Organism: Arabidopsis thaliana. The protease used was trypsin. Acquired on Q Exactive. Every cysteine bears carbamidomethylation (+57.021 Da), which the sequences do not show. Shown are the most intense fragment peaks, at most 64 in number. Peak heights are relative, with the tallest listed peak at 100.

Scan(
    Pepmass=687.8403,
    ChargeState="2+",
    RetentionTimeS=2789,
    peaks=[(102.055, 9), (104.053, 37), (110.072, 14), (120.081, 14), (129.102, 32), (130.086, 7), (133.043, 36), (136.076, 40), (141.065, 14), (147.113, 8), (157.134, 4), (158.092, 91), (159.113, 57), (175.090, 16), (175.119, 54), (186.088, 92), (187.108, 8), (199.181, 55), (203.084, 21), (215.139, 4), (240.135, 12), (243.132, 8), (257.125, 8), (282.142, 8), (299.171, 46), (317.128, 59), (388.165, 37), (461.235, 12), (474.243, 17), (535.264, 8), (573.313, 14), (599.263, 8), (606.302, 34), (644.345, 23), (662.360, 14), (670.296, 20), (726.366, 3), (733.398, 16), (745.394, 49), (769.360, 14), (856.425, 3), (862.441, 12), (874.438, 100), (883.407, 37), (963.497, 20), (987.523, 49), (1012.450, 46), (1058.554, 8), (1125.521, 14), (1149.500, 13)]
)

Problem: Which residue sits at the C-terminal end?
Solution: Arginine (R).

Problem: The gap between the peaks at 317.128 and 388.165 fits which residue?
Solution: A residue mass of 71.037, that of alanine (A), matches the observed gap of 71.037.

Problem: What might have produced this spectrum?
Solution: MANAIETAVNQGR, firm, 99%

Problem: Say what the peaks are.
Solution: 102.055: immonium E, 104.053: immonium M, 158.092: y1-NH3, 175.090: a2, 175.119: y1, 186.088: int. AN, 203.084: b2, 215.139: int. IE-CO, 243.132: int. IE, 257.125: int. ANA, 299.171: int. NAI, 317.128: b3, 388.165: b4, 474.243: y4, 573.313: y5, 644.345: y6, 745.394: y7, 856.425: y8-H2O, 874.438: y8, 987.523: y9, 1058.554: y10

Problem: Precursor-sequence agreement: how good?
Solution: The computed m/z is 687.8434; the error is therefore -4.4 ppm.